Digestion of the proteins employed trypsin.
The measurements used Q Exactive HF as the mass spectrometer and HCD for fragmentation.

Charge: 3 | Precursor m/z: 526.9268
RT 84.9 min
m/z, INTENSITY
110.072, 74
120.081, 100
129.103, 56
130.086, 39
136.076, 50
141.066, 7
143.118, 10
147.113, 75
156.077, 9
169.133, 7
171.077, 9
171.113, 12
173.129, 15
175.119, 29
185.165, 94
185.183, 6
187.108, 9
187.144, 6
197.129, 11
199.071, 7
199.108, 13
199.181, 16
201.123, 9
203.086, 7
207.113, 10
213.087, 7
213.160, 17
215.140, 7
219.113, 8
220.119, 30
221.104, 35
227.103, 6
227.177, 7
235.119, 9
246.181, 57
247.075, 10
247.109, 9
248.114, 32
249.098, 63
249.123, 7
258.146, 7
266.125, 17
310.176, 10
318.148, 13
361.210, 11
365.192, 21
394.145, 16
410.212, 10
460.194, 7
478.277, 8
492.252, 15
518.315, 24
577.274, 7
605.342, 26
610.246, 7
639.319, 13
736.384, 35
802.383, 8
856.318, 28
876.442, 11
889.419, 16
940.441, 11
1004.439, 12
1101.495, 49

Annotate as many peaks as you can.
[(120.081, "F immonium"), (185.165, "a2"), (147.113, "y1"), (110.072, "H immonium"), (246.181, "y2"), (129.103, "y1-H2O"), (136.076, "Y immonium"), (1101.495, "y9"), (130.086, "y1-NH3"), (365.192, "internal VQH"), (213.160, "b2"), (266.125, "internal QH"), (394.145, "internal FMD"), (889.419, "y7"), (492.252, "y4"), (639.319, "y5"), (1004.439, "y8"), (940.441, "b8"), (361.210, "y3"), (247.075, "internal MD"), (235.119, "internal HP"), (802.383, "y6"), (478.277, "b4"), (213.087, "internal PN(+0.98)")]

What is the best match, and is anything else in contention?
LVQHPN(+0.98)SYFMDVK
Conf.: 0.99

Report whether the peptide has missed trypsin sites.
No.